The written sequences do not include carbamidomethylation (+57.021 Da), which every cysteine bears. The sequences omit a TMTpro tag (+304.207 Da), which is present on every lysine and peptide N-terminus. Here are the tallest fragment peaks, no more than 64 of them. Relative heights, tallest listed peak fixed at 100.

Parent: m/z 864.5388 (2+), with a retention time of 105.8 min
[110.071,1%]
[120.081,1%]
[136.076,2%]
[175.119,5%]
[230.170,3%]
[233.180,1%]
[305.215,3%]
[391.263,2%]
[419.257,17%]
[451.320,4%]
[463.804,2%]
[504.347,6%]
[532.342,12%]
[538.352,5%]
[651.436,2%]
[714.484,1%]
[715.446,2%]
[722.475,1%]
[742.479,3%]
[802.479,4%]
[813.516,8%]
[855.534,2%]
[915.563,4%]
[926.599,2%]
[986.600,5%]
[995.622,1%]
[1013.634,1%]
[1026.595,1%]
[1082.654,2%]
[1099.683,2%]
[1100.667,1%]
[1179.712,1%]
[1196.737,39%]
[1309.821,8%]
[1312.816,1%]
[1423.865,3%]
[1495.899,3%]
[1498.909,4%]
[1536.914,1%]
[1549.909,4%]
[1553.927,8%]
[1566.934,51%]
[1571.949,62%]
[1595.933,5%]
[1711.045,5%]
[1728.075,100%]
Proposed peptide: NLPLALSSLVQLR
Estimated probability: 99%
PTMs: only the fixed ones
Molecular formula: C72[13C]7H139N19[15N]2O21
Monoisotopic mass: 1727.0630 Da
Cleavages seen: 10 of 12
Neutral mass: 1727.063 Da
Residues whose order the peaks leave open: L9-V10, Q11-L12
Annotated peaks:
[110.071,1%] <?>
[120.081,1%] <?>
[136.076,2%] <?>
[175.119,5%] <y1>
[230.170,3%] <?>
[233.180,1%] <?>
[305.215,3%] <intact tag>
[391.263,2%] <a1>
[419.257,17%] <b1>
[451.320,4%] <?>
[463.804,2%] <?>
[504.347,6%] <a2>
[532.342,12%] <b2>
[538.352,5%] <?>
[651.436,2%] <?>
[714.484,1%] <a4>
[715.446,2%] <y6>
[722.475,1%] <?>
[742.479,3%] <b4>
[802.479,4%] <y7>
[813.516,8%] <b5>
[855.534,2%] <prec-H2O++>
[915.563,4%] <y8>
[926.599,2%] <b6>
[986.600,5%] <y9>
[995.622,1%] <b7-H2O>
[1013.634,1%] <b7>
[1026.595,1%] <?>
[1082.654,2%] <b8-H2O>
[1099.683,2%] <y10>
[1100.667,1%] <b8>
[1179.712,1%] <y11-NH3>
[1196.737,39%] <y11>
[1309.821,8%] <y12>
[1312.816,1%] <b10>
[1423.865,3%] <?>
[1495.899,3%] <?>
[1498.909,4%] <?>
[1536.914,1%] <?>
[1549.909,4%] <?>
[1553.927,8%] <?>
[1566.934,51%] <?>
[1571.949,62%] <?>
[1595.933,5%] <?>
[1711.045,5%] <?>
[1728.075,100%] <prec>

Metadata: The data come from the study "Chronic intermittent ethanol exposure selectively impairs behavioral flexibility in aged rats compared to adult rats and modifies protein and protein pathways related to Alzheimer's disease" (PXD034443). Material from Rattus norvegicus was analysed. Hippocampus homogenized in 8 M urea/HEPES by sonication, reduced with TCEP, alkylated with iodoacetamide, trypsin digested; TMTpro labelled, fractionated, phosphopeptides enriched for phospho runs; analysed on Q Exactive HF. Recorded for this sample: material: hippocampus; time: young adult (8 weeks old at start); tmt mix: ethanol gavage and water gavage rats; fraction: 3. Proteins were subjected to digestion with trypsin. These spectra were measured on Q Exactive HF.